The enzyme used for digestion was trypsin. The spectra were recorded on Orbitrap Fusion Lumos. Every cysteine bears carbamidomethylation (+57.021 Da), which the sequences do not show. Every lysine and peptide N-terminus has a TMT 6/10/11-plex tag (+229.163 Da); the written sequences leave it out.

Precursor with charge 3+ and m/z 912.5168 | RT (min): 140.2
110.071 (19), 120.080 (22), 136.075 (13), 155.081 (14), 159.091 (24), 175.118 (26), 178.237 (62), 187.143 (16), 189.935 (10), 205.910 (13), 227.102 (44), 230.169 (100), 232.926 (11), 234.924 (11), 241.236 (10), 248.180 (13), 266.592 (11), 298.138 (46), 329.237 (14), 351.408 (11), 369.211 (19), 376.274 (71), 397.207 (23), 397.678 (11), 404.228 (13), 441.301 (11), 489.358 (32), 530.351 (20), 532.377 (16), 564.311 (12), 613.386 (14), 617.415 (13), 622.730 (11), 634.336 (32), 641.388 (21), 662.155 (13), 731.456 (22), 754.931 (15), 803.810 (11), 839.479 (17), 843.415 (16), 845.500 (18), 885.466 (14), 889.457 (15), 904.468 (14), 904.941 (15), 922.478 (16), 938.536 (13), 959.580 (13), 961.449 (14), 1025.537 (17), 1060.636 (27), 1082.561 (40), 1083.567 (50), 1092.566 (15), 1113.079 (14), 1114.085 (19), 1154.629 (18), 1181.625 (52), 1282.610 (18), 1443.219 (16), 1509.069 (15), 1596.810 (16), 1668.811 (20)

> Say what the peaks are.
376.274 (y1+ +K), 489.358 (y2+ +I), 617.415 (y3+ +Q), 731.456 (y4+ +N), 845.500 (y5+ +N), 329.237 (b1+ +V), 613.386 (b4+ +LNG), 839.479 (b6+ +PE), 1025.537 (b8+ +GE), 1082.561 (b9+ +G), 1181.625 (b10+ +V), 298.138 (internal PEA), 397.207 (internal VPEA), 230.169 (whole tag), 1083.567 (b9+ iso1)

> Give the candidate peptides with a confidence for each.
VLNGPEGEGVPEAVVTLNNQIK
Match probability: 0.99
Other candidates: none

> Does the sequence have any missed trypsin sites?
Count: 0.

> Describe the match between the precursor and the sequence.
Taking 912.5163 as the calculated m/z, the error equals +0.5 ppm.

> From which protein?
Prealbumin-like fold domain-containing protein (A0ABI7XG29), residues 335 to 356 (shared; other genes: 8).

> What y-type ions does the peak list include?
y1, y2, y3, y4 and y5.